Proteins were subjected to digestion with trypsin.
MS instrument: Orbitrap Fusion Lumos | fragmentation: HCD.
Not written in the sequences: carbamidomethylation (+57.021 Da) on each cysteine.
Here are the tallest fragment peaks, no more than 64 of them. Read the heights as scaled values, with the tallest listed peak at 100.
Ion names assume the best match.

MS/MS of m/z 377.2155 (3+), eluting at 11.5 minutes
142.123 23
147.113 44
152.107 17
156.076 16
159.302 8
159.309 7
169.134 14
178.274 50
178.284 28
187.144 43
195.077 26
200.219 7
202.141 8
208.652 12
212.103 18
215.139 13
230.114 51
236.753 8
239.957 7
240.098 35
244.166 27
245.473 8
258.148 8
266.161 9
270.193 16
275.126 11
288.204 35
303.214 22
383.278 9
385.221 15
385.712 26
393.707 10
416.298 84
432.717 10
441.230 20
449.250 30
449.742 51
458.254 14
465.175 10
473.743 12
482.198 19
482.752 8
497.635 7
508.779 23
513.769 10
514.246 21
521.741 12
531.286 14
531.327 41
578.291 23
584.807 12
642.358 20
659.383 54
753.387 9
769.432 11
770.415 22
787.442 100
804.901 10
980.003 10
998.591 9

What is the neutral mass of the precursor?
Using (m/z − 1.00728) × 3, the mass is 1128.625 Da.

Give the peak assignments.
y(1) = 147.113 | y(2) = 303.214 | y(3) = 416.298 | y(3)++ = 208.652 | y(4) = 531.327 | y(5) = 659.383 | y(6) = 787.442 | y(7)++ = 458.254 | y(8)++ = 508.779 | b(2) = 215.139 | y(5)-NH3 = 642.358 | y(6)-H2O = 769.432 | y(6)-NH3 = 770.415 | y(6)-H2O++ = 385.221 | y(6)-NH3++ = 385.712 | y(7)-H2O++ = 449.250 | y(7)-NH3++ = 449.742 | a(2) = 187.144 | TQ-H2O internal = 212.103 | TQ internal = 230.114 | IR internal = 270.193

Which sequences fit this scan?
LTQQQDIRK (confidence 0.99)